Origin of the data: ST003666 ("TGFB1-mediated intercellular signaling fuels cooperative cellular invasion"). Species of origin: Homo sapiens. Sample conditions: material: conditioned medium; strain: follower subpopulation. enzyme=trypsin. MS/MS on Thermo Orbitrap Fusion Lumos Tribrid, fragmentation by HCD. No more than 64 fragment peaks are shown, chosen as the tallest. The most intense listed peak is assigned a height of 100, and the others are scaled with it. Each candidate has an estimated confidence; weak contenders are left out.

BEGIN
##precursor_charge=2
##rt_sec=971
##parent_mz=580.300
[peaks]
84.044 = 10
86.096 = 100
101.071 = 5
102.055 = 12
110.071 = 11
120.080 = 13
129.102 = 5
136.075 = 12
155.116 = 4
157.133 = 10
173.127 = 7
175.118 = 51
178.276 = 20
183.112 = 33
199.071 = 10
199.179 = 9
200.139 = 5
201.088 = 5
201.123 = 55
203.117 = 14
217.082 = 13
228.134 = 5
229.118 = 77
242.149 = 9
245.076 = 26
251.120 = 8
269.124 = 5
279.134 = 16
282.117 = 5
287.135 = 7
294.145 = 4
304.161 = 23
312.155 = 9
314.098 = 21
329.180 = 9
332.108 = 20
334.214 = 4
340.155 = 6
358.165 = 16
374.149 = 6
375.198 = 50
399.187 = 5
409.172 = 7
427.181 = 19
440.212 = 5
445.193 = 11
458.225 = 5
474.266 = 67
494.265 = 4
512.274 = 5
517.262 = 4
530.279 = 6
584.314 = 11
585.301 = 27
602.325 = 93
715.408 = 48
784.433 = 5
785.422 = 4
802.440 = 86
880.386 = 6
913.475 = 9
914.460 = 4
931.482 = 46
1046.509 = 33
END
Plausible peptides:
#1 LDESLQVAER (near certain)
Modified residues: none; Elemental formula: C48H82N14O19; Measured neutral mass: 1158.585 Da; Termini: one end was not made by the enzyme; Residues the ladder does not order: none
Fragment ions: immonium E-H2O at 84.04, immonium L/I at 86.10, immonium Q at 101.07, immonium E at 102.06, y(1) at 175.12, int. ES-H2O at 199.07, int. QV-CO at 200.14, int. AE at 201.09, a(2) at 201.12, int. ES at 217.08, int. QV at 228.13, b(2) at 229.12, int. LQ at 242.15, int. DE at 245.08, y(2)-NH3 at 287.14, y(2) at 304.16, int. DES-H2O at 314.10, int. SLQ at 329.18, int. DES at 332.11, y(3) at 375.20, b(4)-H2O at 427.18, b(4) at 445.19, int. ESLQ at 458.23, y(4) at 474.27, y(5)-H2O at 584.31, y(5)-NH3 at 585.30, y(5) at 602.33, y(6) at 715.41, y(7)-H2O at 784.43, y(7) at 802.44, y(8)-H2O at 913.48, y(8)-NH3 at 914.46, y(8) at 931.48, y(9) at 1046.51